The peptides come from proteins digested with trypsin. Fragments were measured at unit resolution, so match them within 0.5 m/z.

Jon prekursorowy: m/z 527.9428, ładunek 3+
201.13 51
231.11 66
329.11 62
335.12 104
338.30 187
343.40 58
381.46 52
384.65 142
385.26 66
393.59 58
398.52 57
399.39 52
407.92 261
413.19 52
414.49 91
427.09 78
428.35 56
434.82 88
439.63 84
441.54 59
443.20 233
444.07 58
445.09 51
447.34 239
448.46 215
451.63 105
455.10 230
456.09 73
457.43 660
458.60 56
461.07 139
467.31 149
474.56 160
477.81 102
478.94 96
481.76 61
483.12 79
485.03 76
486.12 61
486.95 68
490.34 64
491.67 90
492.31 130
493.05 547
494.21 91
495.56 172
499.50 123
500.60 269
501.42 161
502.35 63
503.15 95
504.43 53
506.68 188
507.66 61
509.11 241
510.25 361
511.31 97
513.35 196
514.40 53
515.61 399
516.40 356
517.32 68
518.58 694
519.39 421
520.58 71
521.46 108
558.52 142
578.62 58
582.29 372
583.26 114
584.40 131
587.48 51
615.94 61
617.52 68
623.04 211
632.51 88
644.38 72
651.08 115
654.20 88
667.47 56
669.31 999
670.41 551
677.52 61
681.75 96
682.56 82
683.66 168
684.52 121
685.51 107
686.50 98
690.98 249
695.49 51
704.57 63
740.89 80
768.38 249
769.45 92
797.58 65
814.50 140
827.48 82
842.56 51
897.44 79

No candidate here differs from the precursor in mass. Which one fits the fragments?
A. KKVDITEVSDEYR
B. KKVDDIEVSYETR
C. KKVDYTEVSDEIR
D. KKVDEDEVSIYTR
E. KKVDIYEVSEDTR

A, which is KKVDITEVSDEYR.

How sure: near certain
Peaks accounted for:
338.30  y2 or b3-H2O
343.40  b6++
384.65  y6++
407.92  b7++
457.43  b8++
467.31  y3
558.52  b10++
582.29  y4
583.26  y4 13C
584.40  b5
623.04  b11++
669.31  y5
670.41  y5 13C
704.57  b12++
768.38  y6
769.45  y6 13C
814.50  b7
897.44  y7